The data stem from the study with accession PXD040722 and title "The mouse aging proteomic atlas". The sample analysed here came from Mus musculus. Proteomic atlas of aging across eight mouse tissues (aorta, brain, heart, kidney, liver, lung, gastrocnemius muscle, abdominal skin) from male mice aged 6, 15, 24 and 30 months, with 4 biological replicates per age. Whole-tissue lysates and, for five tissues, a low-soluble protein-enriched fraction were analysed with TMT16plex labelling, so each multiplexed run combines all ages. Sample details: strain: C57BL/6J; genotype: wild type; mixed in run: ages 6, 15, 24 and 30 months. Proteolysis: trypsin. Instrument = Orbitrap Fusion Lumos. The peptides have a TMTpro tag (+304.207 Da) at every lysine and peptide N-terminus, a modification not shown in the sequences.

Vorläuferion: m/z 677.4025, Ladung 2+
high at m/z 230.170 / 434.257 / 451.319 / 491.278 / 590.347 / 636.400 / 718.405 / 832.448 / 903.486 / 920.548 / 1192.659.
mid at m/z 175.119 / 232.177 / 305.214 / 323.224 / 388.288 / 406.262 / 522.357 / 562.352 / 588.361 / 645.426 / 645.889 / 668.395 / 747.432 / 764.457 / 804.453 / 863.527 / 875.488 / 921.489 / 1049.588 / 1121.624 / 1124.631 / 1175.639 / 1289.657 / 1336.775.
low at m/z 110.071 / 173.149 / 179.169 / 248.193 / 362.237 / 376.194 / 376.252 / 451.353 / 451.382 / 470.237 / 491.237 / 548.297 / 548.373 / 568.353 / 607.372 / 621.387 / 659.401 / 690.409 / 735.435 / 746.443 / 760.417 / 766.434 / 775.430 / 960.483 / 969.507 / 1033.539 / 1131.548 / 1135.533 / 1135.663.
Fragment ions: {"451.319": "y1", "522.357": "y2", "636.400": "y3", "764.457": "y4", "863.527": "y5", "920.548": "y6", "434.257": "b1", "491.278": "b2", "590.347": "b3", "718.405": "b4", "832.448": "b5", "903.486": "b6", "746.443": "y4-H2O", "747.432": "y4-NH3", "406.262": "a1", "562.352": "a3", "690.409": "a4", "804.453": "a5", "875.488": "a6", "668.395": "prec-H2O++", "305.214": "intact tag"}
Top hit: EGVQNAK, 0.99
Modifications: only the fixed ones; Calculated monoisotopic mass: 1352.7909 Da; Precursor mass error: -0.3 ppm; Intensity explained: 59%; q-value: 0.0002; Source protein: Hexokinase-1 (Hk1, P17710); Residues: 403-409; Measured neutral mass: 1352.790 Da; Order not fixed by the main ion series: none